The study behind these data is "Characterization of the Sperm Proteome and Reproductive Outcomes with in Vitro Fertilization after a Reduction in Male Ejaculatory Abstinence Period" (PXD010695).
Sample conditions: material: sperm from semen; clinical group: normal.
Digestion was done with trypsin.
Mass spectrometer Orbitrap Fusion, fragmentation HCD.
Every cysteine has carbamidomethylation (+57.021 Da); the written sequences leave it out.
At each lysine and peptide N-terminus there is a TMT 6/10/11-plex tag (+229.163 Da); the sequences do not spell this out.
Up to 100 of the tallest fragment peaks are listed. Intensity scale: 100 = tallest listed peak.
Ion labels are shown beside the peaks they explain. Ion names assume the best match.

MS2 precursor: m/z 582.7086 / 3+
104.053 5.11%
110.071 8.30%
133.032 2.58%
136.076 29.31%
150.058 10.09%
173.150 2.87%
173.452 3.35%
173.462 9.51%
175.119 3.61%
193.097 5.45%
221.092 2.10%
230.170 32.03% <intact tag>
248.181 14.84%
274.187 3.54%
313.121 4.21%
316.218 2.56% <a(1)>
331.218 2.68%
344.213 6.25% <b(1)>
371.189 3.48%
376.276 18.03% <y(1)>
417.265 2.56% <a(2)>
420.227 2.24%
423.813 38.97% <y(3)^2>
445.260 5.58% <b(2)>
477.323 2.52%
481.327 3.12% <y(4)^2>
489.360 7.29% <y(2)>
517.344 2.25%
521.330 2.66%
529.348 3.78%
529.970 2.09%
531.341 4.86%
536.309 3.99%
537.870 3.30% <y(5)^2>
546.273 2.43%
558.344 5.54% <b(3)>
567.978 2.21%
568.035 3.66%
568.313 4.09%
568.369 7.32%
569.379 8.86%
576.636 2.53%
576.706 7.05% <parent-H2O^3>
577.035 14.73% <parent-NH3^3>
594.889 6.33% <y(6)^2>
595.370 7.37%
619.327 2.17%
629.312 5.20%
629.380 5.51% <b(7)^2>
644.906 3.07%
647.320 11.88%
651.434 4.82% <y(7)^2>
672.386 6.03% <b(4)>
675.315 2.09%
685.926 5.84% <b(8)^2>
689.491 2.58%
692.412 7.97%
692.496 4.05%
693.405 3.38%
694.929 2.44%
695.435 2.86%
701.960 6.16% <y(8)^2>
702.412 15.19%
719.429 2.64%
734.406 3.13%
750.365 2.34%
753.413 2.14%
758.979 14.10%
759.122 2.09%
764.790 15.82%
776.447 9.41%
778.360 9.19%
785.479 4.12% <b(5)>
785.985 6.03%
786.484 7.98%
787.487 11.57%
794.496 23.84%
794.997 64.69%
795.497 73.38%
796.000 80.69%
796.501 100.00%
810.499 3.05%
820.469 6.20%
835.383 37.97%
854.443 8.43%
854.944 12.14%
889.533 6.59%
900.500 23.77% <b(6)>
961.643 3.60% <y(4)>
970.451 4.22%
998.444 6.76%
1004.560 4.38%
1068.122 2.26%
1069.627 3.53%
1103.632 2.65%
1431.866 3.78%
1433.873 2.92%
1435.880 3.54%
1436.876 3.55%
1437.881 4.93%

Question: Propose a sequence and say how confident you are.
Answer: NTLNIDKLK
Chance of being right: 99%